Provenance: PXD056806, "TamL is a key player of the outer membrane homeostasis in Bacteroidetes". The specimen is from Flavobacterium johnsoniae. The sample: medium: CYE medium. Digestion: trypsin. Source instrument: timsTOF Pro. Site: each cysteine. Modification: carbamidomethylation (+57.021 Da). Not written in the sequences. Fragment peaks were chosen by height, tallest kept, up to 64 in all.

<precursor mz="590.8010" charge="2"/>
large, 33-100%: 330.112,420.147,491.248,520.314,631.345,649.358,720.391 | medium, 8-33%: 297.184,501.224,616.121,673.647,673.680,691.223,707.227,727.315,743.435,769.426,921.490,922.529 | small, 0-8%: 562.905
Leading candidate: MESIAEPYIK (good, 90%)
PTMs: none; Molecular formula: C53H85N11O17S; Calculated mass: 1179.5846 Da; Intensity explained: 48%; Bond coverage: 3 of 9; Precursor neutral mass: 1179.587 Da; Order not fixed by the main ion series: M1-I4, P7-K10
Assignments:
520.314,y4
649.358,y5
720.391,y6
631.345,y5-H2O
330.112,b3-H2O